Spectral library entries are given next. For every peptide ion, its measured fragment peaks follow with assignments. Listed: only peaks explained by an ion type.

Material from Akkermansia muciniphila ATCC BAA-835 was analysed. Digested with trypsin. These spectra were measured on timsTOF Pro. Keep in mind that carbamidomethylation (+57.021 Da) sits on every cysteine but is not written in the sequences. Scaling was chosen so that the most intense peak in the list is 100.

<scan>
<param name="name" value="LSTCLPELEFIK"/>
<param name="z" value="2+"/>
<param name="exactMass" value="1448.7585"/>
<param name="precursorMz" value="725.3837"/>
<mass_to_charge>284.159 349.119 357.160 375.169 407.264 462.202 536.305 547.291 557.271 574.797 575.284 616.321 649.386 668.850 729.379 778.435 875.484 988.572 1148.598 1249.647 1449.762</mass_to_charge>
<relInt>6 6 10 11 6 32 8 13 25 7 17 23 11 5 6 8 100 19 5 49 99</relInt>
<assignment>"b3-18" "internal STC" "internal TCL-18" "internal TCL" "y3" "b4" "y4" "a5" "b5-18" "y9^2+" "b5" "y10-18^2+" "y5" "y11^2+" "internal PELEFI" "y6" "y7" "y8" "y9" "y10" "precursor"</assignment>
</scan>
Estimated probability: 0.99

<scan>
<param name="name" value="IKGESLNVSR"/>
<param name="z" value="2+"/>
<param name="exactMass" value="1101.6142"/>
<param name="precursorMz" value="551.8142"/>
<mass_to_charge>242.186 361.220 428.251 475.260 588.346 675.377 804.421 843.425 861.441 972.509 989.535 1102.619</mass_to_charge>
<relInt>2 1 1 3 7 14 7 1 71 4 59 100</relInt>
<assignment>"b2" "y3" "b4" "y4" "y5" "y6" "y7" "y8-18" "y8" "y9-17" "y9" "precursor"</assignment>
</scan>
Estimated probability: 0.99

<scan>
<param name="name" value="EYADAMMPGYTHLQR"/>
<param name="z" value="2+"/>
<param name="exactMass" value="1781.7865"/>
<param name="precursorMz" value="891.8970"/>
<mass_to_charge>265.114 303.178 461.170 479.176 532.200 550.212 654.362 663.243 681.252 794.282 812.293 817.429 882.891 971.501 1102.542 1419.649 1490.683 1782.788</mass_to_charge>
<relInt>1 1 2 2 4 5 2 3 13 1 7 2 10 29 5 3 5 100</relInt>
<assignment>"a2" "y2" "b4-18" "b4" "b5-18" "b5" "y5" "b6-18" "b6" "b7-18" "b7" "y6" "precursor-18^2+" "y8" "y9" "y12" "y13" "precursor"</assignment>
</scan>
Estimated probability: 0.99

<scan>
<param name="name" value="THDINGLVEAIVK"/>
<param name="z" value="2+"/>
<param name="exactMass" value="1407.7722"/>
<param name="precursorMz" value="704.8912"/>
<mass_to_charge>239.115 336.125 354.142 430.297 467.223 581.265 638.286 658.409 695.883 696.385 723.371 751.371 942.558 979.486 1050.514 1055.653 1163.602 1170.674 1307.723 1408.775</mass_to_charge>
<relInt>3 1 4 4 3 2 1 1 2 3 1 2 3 2 4 2 4 4 8 100</relInt>
<assignment>"b2" "b3-18" "b3" "y4" "b4" "b5" "b6" "y6" "precursor-18^2+" "precursor-17^2+" "a7" "b7" "y9" "b9" "b10" "y10" "b11" "y11" "y12" "precursor"</assignment>
</scan>
Estimated probability: 0.99